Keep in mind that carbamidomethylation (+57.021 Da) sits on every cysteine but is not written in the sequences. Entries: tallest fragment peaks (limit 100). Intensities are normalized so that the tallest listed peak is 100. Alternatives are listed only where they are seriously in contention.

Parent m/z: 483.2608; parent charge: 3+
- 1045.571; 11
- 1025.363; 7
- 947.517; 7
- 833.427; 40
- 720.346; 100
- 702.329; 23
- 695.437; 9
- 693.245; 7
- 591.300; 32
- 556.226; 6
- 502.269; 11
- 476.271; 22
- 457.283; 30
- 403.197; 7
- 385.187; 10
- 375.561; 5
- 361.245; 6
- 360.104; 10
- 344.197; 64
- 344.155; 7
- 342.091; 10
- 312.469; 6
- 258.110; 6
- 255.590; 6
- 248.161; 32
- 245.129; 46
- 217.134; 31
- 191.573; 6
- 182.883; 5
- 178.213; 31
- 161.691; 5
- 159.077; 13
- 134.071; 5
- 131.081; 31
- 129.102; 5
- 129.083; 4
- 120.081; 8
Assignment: SAPFVLIEDDLTK, confident
Monoisotopic mass: 1446.7606 Da | Share of listed intensity explained: 82% | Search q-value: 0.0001 | From protein: Elongator complex protein 5 (LOC113503176, A0A7E5WKE4) | Observed mass: 1446.761 Da | Stretches of unproven order: S1-A2, P3-F4, T12-K13
Peaks accounted for:
| m/z | ion |
|---|---|
| 120.081 | F immonium |
| 129.102 | y1-H2O |
| 131.081 | a2 |
| 159.077 | b2 |
| 217.134 | int PF-CO |
| 245.129 | int PF |
| 248.161 | y2 |
| 342.091 | int EDD-H2O |
| 344.197 | int PFV |
| 360.104 | int EDD |
| 361.245 | y3 |
| 385.187 | b4-H2O |
| 403.197 | b4 |
| 457.283 | int PFVL |
| 476.271 | y4 |
| 502.269 | b5 |
| 591.300 | y5 |
| 702.329 | y6-H2O |
| 720.346 | y6 |
| 833.427 | y7 |
| 1045.571 | y9 |

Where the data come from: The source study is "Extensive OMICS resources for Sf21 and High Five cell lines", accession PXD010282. Organisms in this study: Spodoptera frugiperda and Trichoplusia ni. Recorded for this sample: strain: High Five; material: cells; extract: tryptic peptides, high pH reversed-phase prefractionated; method: MaxQuant Andromeda peak list, HCD FTMS. Digestion: trypsin. Multiply charged fragments may be listed at their singly charged m/z, since the data were charge-deconvoluted.